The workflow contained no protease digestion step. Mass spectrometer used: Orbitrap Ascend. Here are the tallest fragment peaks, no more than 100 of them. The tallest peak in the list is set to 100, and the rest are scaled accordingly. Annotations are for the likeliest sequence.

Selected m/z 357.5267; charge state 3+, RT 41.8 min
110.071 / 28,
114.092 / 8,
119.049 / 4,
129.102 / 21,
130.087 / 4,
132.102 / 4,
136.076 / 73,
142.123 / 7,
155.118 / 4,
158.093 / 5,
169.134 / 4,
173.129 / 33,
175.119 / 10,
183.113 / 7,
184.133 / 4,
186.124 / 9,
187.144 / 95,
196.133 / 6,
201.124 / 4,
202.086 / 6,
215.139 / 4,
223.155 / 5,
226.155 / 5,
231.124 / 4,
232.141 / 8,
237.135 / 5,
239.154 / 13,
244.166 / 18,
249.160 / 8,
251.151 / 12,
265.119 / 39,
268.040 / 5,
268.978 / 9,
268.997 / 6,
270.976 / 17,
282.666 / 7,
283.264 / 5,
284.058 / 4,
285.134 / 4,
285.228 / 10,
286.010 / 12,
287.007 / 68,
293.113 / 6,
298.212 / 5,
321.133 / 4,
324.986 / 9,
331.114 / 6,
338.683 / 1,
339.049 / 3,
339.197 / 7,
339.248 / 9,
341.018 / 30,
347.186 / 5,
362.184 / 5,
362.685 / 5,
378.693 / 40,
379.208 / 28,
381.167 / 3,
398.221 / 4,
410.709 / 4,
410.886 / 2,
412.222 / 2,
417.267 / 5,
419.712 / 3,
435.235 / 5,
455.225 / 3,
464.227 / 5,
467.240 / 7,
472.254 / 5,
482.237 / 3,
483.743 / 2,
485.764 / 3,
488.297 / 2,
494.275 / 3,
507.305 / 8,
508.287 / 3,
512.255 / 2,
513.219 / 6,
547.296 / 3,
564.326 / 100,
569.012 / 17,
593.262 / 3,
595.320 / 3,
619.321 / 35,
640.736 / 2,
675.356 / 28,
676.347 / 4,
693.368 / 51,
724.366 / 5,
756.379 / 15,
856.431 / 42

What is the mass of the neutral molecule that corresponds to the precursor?
M = (m/z − 1.00728) × 3 = 1069.558 Da.

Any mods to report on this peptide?
No, none to report.

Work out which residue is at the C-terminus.
That is arginine (R).

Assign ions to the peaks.
y1 +R (175.119), y2 +G (232.141), y3 +F (379.208), y4 +K (507.305), y5 +G (564.326), y5^2 (282.666), y6 +E (693.368), y6^2 (347.186), y7 +Y (856.431), b2 +TI (215.139), y1-NH3 (158.093), y3-NH3 (362.184), y5-NH3 (547.296), y6-H2O (675.356), y6-NH3 (676.347), y7-H2O^2 (419.712), a2 (187.144), int GK (186.124), int YE-CO (265.119), int YE (293.113), Imm-Y (136.076)

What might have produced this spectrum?
TIYEGKFGR (firm)

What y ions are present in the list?
y1, y2, y3, y4, y5, y6 and y7.